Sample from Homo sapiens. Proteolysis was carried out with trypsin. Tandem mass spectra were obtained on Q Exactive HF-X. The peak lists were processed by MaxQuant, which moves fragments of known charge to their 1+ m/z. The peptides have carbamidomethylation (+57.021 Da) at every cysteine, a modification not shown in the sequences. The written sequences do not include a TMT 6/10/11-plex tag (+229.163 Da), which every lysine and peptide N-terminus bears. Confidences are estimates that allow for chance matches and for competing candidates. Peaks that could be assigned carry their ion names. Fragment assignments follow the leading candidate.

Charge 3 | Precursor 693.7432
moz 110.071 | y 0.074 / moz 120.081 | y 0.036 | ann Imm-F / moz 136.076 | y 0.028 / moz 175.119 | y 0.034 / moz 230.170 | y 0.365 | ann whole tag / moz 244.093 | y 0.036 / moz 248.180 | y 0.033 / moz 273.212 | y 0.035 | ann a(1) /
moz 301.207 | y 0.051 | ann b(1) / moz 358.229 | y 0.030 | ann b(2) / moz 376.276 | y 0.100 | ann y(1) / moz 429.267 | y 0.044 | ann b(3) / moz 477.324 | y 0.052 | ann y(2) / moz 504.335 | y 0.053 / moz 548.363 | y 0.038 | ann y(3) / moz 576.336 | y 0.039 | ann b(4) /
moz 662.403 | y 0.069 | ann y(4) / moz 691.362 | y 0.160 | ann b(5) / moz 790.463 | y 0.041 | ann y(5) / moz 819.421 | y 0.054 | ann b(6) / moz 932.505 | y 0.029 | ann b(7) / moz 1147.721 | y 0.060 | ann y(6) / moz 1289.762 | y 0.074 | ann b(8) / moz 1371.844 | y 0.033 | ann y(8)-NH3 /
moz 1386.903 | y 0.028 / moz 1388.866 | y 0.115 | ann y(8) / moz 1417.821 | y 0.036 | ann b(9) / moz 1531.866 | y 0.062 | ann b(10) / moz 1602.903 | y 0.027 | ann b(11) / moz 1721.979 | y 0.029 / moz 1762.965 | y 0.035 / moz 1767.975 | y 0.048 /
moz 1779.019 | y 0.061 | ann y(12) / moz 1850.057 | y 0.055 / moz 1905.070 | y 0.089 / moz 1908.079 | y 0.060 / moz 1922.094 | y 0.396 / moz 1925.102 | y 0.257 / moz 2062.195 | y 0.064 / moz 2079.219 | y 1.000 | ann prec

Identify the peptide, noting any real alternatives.
#1 AGAFDQLKQNATK (0.99)

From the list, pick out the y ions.
y1, y2, y3, y4, y5, y6, y8 and y12.

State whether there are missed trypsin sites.
The sequence shows 1: after K8.

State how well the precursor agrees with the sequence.
The calculated m/z is 693.7437, so the error is -0.7 ppm.

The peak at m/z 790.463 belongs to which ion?
The signal at m/z 790.463 is annotated y(5): the last 5 residues (QNATK), charge 1+.